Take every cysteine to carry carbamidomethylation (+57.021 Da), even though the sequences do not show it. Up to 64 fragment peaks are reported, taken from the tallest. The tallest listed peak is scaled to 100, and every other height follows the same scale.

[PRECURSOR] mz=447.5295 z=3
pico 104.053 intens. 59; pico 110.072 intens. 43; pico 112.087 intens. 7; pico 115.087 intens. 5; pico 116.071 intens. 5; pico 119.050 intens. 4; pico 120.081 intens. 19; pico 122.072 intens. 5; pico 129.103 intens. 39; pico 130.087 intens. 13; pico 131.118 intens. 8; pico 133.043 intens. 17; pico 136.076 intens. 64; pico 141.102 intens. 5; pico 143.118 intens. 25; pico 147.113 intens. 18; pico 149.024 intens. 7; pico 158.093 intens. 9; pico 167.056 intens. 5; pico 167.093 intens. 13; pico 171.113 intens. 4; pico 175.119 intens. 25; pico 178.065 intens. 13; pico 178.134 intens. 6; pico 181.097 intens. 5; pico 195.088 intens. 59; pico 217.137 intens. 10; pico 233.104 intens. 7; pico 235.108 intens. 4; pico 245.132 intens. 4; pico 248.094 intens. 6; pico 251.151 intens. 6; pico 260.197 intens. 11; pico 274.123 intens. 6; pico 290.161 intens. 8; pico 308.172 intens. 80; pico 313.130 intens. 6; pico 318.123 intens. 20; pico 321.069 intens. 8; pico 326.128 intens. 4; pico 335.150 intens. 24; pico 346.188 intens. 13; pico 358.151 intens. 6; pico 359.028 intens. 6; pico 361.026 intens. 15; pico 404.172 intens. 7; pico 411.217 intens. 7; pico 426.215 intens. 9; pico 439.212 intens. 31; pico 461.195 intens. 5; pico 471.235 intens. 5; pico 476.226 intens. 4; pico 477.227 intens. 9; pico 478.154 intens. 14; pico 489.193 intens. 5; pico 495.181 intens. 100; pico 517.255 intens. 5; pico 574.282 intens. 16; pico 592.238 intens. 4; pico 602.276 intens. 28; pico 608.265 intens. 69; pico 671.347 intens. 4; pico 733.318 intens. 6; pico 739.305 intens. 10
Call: GHLMYMLCCR
Confidence in the match: confident
Modified residues: only the fixed ones
Molecular formula: C55H89N17O14S4
Calculated mass: 1339.5658 Da
Matched intensity: 71%
Cleavages seen: 8 of 9
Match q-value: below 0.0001
Measured neutral mass: 1339.567 Da
Order not shown by the fragments: G1-H2
Peak labels: 104.053 (imm(M)), 110.072 (imm(H)), 112.087 (imm(R-17)), 133.043 (imm(C(cam))), 136.076 (imm(Y)), 158.093 (y1-17), 167.093 (a2), 175.119 (y1), 195.088 (b2), 217.137 (internal LM-28), 245.132 (internal LM), 248.094 (y3^2), 251.151 (internal HL), 274.123 (internal LC), 290.161 (b3-18), 308.172 (b3), 318.123 (y2-17), 321.069 (internal CC), 335.150 (y2), 411.217 (a4), 439.212 (b4), 478.154 (y3-17), 495.181 (y3), 574.282 (a5), 602.276 (b5), 608.265 (y4), 733.318 (b6), 739.305 (y5)

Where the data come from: The sample analysed here came from Mus musculus. Digested with trypsin. Fragmentation technique: HCD.